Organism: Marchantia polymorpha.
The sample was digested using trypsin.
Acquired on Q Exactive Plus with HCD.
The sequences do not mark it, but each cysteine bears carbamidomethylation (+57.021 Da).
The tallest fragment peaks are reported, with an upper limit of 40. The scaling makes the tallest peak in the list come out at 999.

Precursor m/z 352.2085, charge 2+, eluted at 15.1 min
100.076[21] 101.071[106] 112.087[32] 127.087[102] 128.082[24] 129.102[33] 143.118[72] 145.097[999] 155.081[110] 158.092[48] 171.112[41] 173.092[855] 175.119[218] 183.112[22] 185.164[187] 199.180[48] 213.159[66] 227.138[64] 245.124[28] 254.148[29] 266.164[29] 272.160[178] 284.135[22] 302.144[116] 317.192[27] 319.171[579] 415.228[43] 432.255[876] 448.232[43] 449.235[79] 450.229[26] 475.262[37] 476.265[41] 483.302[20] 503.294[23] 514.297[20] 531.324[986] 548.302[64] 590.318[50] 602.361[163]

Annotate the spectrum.
175.119 -> y1; 319.171 -> y3; 432.255 -> y4; 531.324 -> y5; 266.164 -> y5²⁺; 602.361 -> y6; 173.092 -> b2; 272.160 -> b3; 158.092 -> y1-NH3; 245.124 -> y2-NH3; 302.144 -> y3-NH3; 415.228 -> y4-NH3; 514.297 -> y5-NH3; 155.081 -> b2-H2O; 254.148 -> b3-H2O; 145.097 -> a2; 143.118 -> int AV-CO; 171.112 -> int AV; 185.164 -> int VI-CO; 213.159 -> int VI; 112.087 -> R-NH3 immonium

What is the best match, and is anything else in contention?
{"TAVIGSR": "confident"}